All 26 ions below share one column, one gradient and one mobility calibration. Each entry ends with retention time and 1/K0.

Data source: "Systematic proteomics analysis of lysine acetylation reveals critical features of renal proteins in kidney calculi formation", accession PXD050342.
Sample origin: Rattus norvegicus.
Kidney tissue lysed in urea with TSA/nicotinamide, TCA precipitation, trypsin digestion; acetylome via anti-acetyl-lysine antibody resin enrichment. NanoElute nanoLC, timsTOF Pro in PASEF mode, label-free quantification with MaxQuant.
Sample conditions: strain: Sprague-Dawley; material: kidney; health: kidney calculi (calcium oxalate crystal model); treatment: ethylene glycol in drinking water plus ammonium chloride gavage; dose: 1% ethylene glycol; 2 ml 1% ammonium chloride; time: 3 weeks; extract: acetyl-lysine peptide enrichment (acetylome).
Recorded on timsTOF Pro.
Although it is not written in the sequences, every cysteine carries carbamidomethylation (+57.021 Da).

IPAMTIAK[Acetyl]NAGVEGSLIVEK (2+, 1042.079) RT 49.0 min; 1/K0 = 1.232
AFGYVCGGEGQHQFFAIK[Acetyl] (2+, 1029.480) RT 48.2 min; 1/K0 = 1.199
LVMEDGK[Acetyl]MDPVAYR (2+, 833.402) RT 37.2 min; 1/K0 = 1.085
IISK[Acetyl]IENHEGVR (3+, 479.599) RT 16.9 min; 1/K0 = 0.835
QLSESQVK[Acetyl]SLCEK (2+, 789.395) RT 23.3 min; 1/K0 = 1.061
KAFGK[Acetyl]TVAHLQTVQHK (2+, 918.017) RT 12.7 min; 1/K0 = 1.209
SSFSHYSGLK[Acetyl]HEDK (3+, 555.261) RT 12.8 min; 1/K0 = 0.852
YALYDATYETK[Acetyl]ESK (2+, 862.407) RT 29.6 min; 1/K0 = 1.120
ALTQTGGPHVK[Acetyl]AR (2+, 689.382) RT 10.1 min; 1/K0 = 1.022
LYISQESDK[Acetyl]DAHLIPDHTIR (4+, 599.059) RT 32.2 min; 1/K0 = 0.894
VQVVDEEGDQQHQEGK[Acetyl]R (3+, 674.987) RT 10.0 min; 1/K0 = 0.901
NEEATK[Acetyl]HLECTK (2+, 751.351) RT 8.9 min; 1/K0 = 1.035
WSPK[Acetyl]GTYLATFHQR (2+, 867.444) RT 36.3 min; 1/K0 = 1.177
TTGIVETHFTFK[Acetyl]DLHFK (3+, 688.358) RT 43.1 min; 1/K0 = 0.957
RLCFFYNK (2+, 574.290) RT 27.0 min; 1/K0 = 0.917
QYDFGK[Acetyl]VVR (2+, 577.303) RT 30.0 min; 1/K0 = 0.922
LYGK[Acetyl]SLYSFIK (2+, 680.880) RT 48.5 min; 1/K0 = 1.014
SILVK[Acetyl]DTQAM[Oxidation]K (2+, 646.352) RT 20.6 min; 1/K0 = 0.954
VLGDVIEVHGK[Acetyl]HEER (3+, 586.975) RT 21.3 min; 1/K0 = 0.871
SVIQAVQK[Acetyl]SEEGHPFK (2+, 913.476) RT 28.7 min; 1/K0 = 1.218
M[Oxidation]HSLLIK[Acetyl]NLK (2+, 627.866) RT 27.3 min; 1/K0 = 0.979
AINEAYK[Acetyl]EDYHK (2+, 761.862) RT 13.8 min; 1/K0 = 1.064
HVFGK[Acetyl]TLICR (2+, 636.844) RT 26.4 min; 1/K0 = 0.965
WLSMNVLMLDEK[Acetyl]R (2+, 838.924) RT 52.7 min; 1/K0 = 1.086
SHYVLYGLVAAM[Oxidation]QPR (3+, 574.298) RT 35.9 min; 1/K0 = 0.876
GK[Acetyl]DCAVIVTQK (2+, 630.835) RT 17.7 min; 1/K0 = 0.950